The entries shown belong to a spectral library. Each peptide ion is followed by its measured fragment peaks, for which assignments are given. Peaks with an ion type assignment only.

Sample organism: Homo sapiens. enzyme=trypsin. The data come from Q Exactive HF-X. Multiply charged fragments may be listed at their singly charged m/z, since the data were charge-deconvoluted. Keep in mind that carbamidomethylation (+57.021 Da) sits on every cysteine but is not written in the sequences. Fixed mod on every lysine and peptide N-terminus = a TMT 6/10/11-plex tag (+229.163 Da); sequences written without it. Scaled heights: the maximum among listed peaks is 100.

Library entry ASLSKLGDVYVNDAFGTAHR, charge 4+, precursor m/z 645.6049
110.071[4] [immonium H] 120.081[12] [immonium F] 136.076[21] [immonium Y] 158.093[2] [y1-17] 175.119[10] [y1] 209.104[1] [internal-AH] 214.119[1] [internal-VN] 230.078[3] [internal-ND]
230.171[6] [tag ion] 235.145[2] [internal-VY-28] 263.140[1] [internal-VY] 286.141[2] [internal-LGD] 295.152[3] [y2-17] 301.115[1] [internal-NDA] 301.208[2] [b1] 312.179[2] [y2]
329.146[2] [internal-VND] 366.189[1] [y3-17] 383.216[3] [y3] 388.240[2] [b2] 484.264[2] [y4] 501.325[2] [b3] 523.275[1] [y5-18] 524.257[1] [y5-17]
541.285[17] [y5] 671.326[1] [y6-17] 688.354[13] [y6] 759.392[7] [y7] 874.419[4] [y8] 917.620[1] [a5] 927.605[1] [b5-18] 945.615[13] [b5]
971.438[2] [y9-17] 988.462[6] [y9] 1030.704[1] [a6] 1058.699[4] [b6] 1087.531[1] [y10] 1115.721[3] [b7] 1230.749[100] [b8] 1301.823[4] [a9]
1329.818[36] [b9] 1464.886[10] [a10] 1492.882[23] [b10] 1563.954[1] [a11] 1591.951[3] [b11] 1705.997[1] [b12] 1803.999[2] [b13-17] 1821.021[6] [b13]
P(correct): 0.99